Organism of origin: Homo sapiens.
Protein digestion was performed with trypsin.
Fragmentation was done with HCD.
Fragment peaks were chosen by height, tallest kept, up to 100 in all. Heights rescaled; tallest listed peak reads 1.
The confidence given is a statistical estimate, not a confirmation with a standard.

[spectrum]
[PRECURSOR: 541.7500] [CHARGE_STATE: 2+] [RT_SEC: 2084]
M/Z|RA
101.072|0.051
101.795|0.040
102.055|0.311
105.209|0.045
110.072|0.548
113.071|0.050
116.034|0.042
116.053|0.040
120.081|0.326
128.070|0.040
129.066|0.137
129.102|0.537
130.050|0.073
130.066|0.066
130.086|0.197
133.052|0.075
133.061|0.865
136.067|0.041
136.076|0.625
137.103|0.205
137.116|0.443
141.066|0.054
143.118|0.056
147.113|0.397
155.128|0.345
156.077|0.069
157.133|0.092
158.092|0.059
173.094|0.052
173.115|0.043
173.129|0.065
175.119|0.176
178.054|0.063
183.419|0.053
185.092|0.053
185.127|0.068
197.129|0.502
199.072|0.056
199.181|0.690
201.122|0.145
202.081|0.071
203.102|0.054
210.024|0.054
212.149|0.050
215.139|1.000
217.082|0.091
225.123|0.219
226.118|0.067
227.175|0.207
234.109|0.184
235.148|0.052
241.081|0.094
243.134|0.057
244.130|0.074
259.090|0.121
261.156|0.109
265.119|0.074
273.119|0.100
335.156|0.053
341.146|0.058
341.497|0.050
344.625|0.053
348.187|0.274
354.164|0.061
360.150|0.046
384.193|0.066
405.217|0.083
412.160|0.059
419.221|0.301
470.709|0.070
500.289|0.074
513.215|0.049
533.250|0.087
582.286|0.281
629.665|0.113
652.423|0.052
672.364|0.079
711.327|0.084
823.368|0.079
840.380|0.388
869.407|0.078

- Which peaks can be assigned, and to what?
  215.14 = a2 | 136.08 = imm Y | 129.10 = y1-H2O | 147.11 = y1 | 840.38 = y7 | 102.06 = a1 | 419.22 = y4 | 582.29 = y5 | 348.19 = y3 | 225.12 = b2-H2O | 130.09 = y1-NH3 | 261.16 = y2 | 273.12 = int ASN | 711.33 = y6 | 244.13 = y2-NH3 | 354.16 = b3-H2O | 243.13 = b2

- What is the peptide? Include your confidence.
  {"EIEQ[Deamidated]YASNK": 0.90}

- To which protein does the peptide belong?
  Ras-related protein Rab-30 (RAB30, Q15771), residues 106 to 114.

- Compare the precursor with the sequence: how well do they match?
  Expected m/z 541.7537; deviation -6.8 ppm.

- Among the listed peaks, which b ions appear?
  b2.

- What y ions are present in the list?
  y1, y2, y3, y4, y5, y6 and y7.